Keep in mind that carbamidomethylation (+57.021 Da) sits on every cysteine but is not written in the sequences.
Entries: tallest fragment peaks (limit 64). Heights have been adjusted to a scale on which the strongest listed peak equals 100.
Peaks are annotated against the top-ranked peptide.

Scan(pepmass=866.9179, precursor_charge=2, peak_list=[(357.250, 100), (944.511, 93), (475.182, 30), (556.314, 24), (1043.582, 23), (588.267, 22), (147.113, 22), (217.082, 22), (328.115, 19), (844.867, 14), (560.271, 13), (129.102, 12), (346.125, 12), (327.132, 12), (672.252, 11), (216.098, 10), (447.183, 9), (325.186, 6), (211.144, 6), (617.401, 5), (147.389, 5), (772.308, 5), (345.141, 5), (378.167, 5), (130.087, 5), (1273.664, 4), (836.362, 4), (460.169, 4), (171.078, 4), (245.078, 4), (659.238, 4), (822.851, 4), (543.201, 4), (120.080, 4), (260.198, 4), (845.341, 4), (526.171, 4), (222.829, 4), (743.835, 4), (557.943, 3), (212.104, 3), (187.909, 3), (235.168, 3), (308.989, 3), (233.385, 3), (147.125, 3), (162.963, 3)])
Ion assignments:
147.113	y1
260.198	y2
357.250	y3
617.401	y5
944.511	y8
1043.582	y9
1273.664	y11
217.082	b2
346.125	b3
460.169	b4
129.102	y1-18
130.087	y1-17
328.115	b3-18
543.201	b5-18
672.252	b6-18
772.308	b7-17
211.144	int(IP)
216.098	int(NT)
245.078	int(DE)
327.132	int(ENT-18)
345.141	int(ENT)
475.182	int(PDDF)
588.267	int(PDDFI)
120.080	Imm-F
Matches:
- TDENTEVPDDFIPLK, 0.99
Mods: none | Molecular formula: C76H117N17O29 | Theoretical neutral mass: 1731.8203 Da | Mass error: +0.5 ppm | Share of listed intensity explained: 77% | Bond coverage: 9 of 14 | Precursor neutral mass: 1731.821 Da

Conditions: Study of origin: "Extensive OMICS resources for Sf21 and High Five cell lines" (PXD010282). The study's record names Spodoptera frugiperda and Trichoplusia ni. The sample: strain: High Five; material: cells; extract: tryptic peptides, high pH reversed-phase prefractionated; method: MaxQuant Andromeda peak list, HCD FTMS. The proteins underwent trypsin digestion. Where isotope peaks gave a fragment's charge, it was converted to its singly charged m/z.